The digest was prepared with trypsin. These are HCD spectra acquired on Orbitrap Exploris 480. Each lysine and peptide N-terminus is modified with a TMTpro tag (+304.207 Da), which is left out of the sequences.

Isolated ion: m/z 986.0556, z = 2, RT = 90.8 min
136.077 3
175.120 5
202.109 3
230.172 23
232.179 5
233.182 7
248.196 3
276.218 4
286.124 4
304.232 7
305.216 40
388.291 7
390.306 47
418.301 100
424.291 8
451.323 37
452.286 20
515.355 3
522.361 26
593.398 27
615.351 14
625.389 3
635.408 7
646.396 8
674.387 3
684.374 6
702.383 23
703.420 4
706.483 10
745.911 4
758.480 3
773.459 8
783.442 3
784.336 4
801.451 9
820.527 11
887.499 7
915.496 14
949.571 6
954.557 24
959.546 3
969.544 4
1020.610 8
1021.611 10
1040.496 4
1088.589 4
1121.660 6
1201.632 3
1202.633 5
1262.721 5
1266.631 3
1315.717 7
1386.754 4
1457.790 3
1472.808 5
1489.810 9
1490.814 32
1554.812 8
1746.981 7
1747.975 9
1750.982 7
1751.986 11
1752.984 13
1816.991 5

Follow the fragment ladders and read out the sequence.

Precursor m/z 986.0556 at 2+ works out to 1970.097 Da neutral mass.

y-ion series, C-terminus onward, starting at 19.018 (water plus a proton):
y1 451.323: +432.305 = K(+304.21)
y2 522.361: +71.038 = A
y3 593.398: +71.037 = A
y4 706.483: +113.085 = L/I
y5 820.527: +114.044 = N
y6 949.571: +129.044 = E
y7 1020.610: +71.039 = A
y8 1121.660: +101.050 = T
Spacing between the final y ion and MH+: 849.44 = an open gap

Here is the b series, read from the N-terminus and starting from a proton (1.007):
b1 418.301: +417.294 = L/I with the terminal +304.21
b2 515.355: +97.054 = P
b3 646.396: +131.041 = M
b4 703.420: +57.024 = G

b 703.420 plus y 1121.660 differs from the neutral mass plus two protons by 147.03 = M(+15.99)

With a calculated mass of 1970.083 Da, LPMGM(ox)TAENLAAK is the matched peptide. The mass differences alone cannot distinguish L from I.

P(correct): 0.99
Peak labels: 418.30 [b(1)+], 390.31 [a(1)+], 305.22 [cleaved tag], 451.32 [y(1)+], 593.40 [y(3)+], 522.36 [y(2)+], 820.53 [y(5)+], 706.48 [y(4)+], 1489.81 [y(12)-CH4SO+], 646.40 [b(3)+], 1020.61 [y(7)+], 887.50 [b(6)-CH4SO+], 949.57 [y(6)+], 1121.66 [y(8)+], 703.42 [b(4)+], 286.12 [int PMG], 1201.63 [b(9)-CH4SO+], 515.36 [b(2)+]